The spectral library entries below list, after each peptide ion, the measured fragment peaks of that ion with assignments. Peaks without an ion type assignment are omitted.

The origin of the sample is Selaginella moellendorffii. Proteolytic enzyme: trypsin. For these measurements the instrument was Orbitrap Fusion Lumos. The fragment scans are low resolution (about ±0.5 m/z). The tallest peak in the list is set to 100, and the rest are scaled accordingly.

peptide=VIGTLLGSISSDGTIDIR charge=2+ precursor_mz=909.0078
403.4	12	y3
579.6	11	b6-H2O
674.7	18	y6
723.7	18	b8-H2O
836.8	46	b9-H2O
837.8	20	b9-H2O M+1
854.8	26	b9
876.7	35	y8
963.7	100	y9
964.6	62	y9 M+1
1076.9	25	y10
1077.8	17	y10 M+1
1143.8	16	b12
1163.9	29	y11
1164.9	22	y11 M+1
1220.9	68	y12
1221.9	43	y12 M+1
1333.9	26	y13
Estimated probability: 0.99

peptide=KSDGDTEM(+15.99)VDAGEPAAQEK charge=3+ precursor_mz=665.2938
322.4	10	y6²⁺
450.7	6	y9²⁺
490.3	7	b9²⁺
547.8	20	b10²⁺
583.3	28	b11²⁺
611.8	17	b12²⁺
643.5	100	y6
676.4	7	b13²⁺
760.1	9	b15²⁺
772.5	11	y7
829.6	40	y8
830.7	15	y8 M+1
859.9	14	b17²⁺
880.5	6	b8
Estimated probability: 0.99

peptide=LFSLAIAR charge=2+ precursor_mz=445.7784
233.2	11	a2
261.2	17	b2
341.1	11	y3-H2O
348.2	4	b3
359.1	13	y3
437.0	100	precursor-H2O²⁺
532.4	5	b5
533.6	2	b5 M+1
543.5	6	y5
544.5	2	y5 M+1
612.4	4	y6-H2O
630.6	67	y6
631.5	26	y6 M+1
Estimated probability: 0.99

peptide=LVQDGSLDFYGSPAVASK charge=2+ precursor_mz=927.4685
572.5	44	y6
659.6	28	y7
698.6	23	y8-H2O
716.6	99	y8
717.7	18	y8 M+1
821.7	96	y16²⁺
828.6	33	b8
879.6	68	y9
918.6	29	precursor-H2O²⁺
1026.8	58	y10
1027.9	36	y10 M+1
1121.7	21	b10-NH3
1138.9	66	b10
1141.9	100	y11
1142.9	23	y11 M+1
1254.8	26	y12
1282.9	36	b12
1399.0	29	y14
1514.0	22	y15
1550.2	17	b15
Estimated probability: 0.99